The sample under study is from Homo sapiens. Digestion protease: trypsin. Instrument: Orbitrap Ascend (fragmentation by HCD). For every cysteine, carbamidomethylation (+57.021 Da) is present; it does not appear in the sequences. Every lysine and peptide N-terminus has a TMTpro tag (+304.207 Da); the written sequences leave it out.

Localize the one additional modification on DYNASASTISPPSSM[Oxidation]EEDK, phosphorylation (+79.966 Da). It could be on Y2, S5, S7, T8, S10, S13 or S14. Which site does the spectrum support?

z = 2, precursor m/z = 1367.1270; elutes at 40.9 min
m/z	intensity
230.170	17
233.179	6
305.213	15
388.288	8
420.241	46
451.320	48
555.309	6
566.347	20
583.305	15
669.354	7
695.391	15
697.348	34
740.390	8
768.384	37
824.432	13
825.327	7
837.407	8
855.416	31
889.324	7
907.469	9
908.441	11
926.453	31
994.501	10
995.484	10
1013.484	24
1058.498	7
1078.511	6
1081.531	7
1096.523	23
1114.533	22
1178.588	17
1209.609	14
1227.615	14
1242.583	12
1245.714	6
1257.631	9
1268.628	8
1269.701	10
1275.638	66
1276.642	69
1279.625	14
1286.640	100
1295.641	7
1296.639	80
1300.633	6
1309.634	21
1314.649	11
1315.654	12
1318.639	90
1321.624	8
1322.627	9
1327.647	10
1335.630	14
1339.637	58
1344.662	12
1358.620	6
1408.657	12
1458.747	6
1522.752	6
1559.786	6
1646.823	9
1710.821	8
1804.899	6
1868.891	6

Judged by b8 at 1114.533 and b9 at 1227.615, the fit is to S10 and not to T8. The fragment evidence, b7 at 1013.484, b8 at 1114.533 and b9 at 1227.615, agrees with S10 but not with S7. Ion evidence (y8 at 1242.583 and y9 at 1339.637) fits S10, not S13. Assigned site S10: DYNASASTIS[Phospho]PPSSM[Oxidation]EEDK.

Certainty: 99%
Annotated peaks: y1 = 451.320, y2 = 566.347, y3 = 695.391, y4 = 824.432, y6 = 1058.498, y8 = 1242.583, y9 = 1339.637, b1 = 420.241, b2 = 583.305, b3 = 697.348, b4 = 768.384, b5 = 855.416, b6 = 926.453, b7 = 1013.484, b8 = 1114.533, b9 = 1227.615, y5-CH4SO = 907.469, y6-CH4SO = 994.501, y7-CH4SO = 1081.531, y8-CH4SO = 1178.588, y9-CH4SO = 1275.638, y9-H2O = 1321.624, y10-H3PO4 = 1408.657, b5-H2O = 837.407, b6-H2O = 908.441, b7-H2O = 995.484, b8-H2O = 1096.523, b9-H2O = 1209.609, b10-H3PO4 = 1296.639, a2 = 555.309, a3 = 669.354, a4 = 740.390, precursor-NH3^2 = 1358.620, intact tag = 305.213, y9-CH4SO iso1 = 1276.642, y9-H2O iso1 = 1322.627